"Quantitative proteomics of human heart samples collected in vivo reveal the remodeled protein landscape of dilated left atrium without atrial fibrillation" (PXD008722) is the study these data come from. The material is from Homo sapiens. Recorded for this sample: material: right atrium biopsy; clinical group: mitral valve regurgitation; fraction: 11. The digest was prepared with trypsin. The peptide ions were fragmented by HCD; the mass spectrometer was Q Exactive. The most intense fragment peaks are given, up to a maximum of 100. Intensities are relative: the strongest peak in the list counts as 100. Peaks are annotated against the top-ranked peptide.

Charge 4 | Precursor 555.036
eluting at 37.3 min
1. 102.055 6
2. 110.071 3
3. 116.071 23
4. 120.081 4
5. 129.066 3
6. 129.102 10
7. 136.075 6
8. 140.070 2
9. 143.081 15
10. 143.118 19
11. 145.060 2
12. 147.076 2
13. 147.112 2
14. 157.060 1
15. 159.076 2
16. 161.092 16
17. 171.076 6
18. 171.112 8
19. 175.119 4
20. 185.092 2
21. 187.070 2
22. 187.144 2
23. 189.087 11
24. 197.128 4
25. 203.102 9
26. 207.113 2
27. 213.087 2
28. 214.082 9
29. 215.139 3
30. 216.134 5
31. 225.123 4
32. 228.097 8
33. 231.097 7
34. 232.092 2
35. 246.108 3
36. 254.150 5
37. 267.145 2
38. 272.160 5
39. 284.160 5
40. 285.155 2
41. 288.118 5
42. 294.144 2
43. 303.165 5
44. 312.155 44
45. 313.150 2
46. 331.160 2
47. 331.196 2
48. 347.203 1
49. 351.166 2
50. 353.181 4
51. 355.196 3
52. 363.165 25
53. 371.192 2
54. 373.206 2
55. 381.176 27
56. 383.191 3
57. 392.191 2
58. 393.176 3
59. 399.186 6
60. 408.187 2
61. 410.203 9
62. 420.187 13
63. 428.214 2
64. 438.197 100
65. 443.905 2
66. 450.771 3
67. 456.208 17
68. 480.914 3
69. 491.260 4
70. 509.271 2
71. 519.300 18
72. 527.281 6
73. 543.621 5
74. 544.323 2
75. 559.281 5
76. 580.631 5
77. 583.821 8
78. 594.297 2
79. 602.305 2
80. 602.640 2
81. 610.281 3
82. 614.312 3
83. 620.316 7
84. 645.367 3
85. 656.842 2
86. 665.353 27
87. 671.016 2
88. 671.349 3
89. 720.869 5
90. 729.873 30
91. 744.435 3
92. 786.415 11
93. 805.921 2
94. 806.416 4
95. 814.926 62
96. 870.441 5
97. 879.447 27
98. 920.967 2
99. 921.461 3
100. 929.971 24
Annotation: 175.12 (y1); 544.32 (y5); 645.37 (y6); 744.44 (y7); 450.77 (y8(2+)); 519.30 (y9(2+)); 583.82 (y10(2+)); 665.35 (y11(2+)); 443.91 (y11(3+)); 729.87 (y12(2+)); 786.42 (y13(2+)); 814.93 (y14(2+)); 543.62 (y14(3+)); 879.45 (y15(2+)); 929.97 (y16(2+)); 620.32 (y16(3+)); 189.09 (b2); 246.11 (b3); 656.84 (y11-NH3(2+)); 720.87 (y12-H2O(2+)); 805.92 (y14-H2O(2+)); 806.42 (y14-NH3(2+)); 870.44 (y15-H2O(2+)); 921.46 (y16-NH3(2+)); 171.08 (b2-H2O); 228.10 (b3-H2O); 161.09 (a2); 254.15 (internal TGL-H2O); 272.16 (internal TGL); 288.12 (internal TEG); 373.21 (internal TGLT); 102.06 (E immonium); 110.07 (H immonium); 136.08 (Y immonium)
Proposed sequence: STGLTEGLEYEHRVTAINAR
Confidence: 0.99
Monoisotopic mass: 2216.1186 Da
Protein match: Titin (TTN, Q8WZ42)
Neutral mass: 2216.115 Da
Stretches of unproven order: S1-T2, A16-A19